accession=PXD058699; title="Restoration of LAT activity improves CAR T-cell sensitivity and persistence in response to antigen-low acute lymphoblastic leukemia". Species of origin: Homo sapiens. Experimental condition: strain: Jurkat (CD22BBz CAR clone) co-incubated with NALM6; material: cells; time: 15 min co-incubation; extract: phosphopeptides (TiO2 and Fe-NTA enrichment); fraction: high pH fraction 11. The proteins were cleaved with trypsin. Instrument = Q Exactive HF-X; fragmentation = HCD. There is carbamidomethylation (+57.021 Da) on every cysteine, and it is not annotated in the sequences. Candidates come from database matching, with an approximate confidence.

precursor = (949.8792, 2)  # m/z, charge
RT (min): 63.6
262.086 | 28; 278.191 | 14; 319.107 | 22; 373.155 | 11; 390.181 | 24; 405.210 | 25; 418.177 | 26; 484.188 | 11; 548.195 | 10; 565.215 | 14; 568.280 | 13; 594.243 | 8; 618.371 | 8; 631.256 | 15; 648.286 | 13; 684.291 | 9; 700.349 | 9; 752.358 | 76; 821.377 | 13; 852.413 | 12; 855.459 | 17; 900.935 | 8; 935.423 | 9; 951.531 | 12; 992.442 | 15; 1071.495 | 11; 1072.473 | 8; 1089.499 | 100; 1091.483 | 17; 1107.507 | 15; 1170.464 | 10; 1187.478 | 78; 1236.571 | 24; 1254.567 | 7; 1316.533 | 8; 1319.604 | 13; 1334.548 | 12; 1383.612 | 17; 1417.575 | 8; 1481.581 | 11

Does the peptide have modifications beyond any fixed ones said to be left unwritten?
Yes, this peptide has oxidation on M1, oxidation on M5 and phosphorylation on S10.

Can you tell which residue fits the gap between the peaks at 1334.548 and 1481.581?
The interval measures 147.033 and matches methionine (M) with oxidation, residue mass 147.035.

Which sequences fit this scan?
M[Oxidation]NGVM[Oxidation]FPGNS[Phospho]PSYTER
ID confidence: 99%

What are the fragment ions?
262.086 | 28 [b2]; 278.191 | 14 [?]; 319.107 | 22 [b3]; 373.155 | 11 [?]; 390.181 | 24 [a4]; 405.210 | 25 [y3]; 418.177 | 26 [b4]; 484.188 | 11 [?]; 548.195 | 10 [?]; 565.215 | 14 [b5]; 568.280 | 13 [y4]; 594.243 | 8 [y10++]; 618.371 | 8 [?]; 631.256 | 15 [?]; 648.286 | 13 [b6-CH4SO]; 684.291 | 9 [?]; 700.349 | 9 [?]; 752.358 | 76 [y6]; 821.377 | 13 [y7-H3PO4]; 852.413 | 12 [?]; 855.459 | 17 [?]; 900.935 | 8 [?]; 935.423 | 9 [y8-H3PO4]; 951.531 | 12 [?]; 992.442 | 15 [y9-H3PO4]; 1071.495 | 11 [?]; 1072.473 | 8 [?]; 1089.499 | 100 [y10-H3PO4]; 1091.483 | 17 [?]; 1107.507 | 15 [?]; 1170.464 | 10 [?]; 1187.478 | 78 [y10]; 1236.571 | 24 [y11-H3PO4]; 1254.567 | 7 [?]; 1316.533 | 8 [y11-H2O]; 1319.604 | 13 [?]; 1334.548 | 12 [y11]; 1383.612 | 17 [y12-H3PO4]; 1417.575 | 8 [y12-CH4SO]; 1481.581 | 11 [y12]

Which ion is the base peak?
The peak at m/z 1089.499 is y10-H3PO4: the last 10 residues (PGNSPSYTER), charge 1+ after loss of phosphoric acid.

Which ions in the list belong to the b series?
b2, b3, b4 and b5.

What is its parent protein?
Serine/threonine-protein phosphatase 4 regulatory subunit 2 (PPP4R2, Q9NY27), residues 150 to 165.

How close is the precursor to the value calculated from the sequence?
Taking 949.8761 as the calculated m/z, the error equals +3.3 ppm.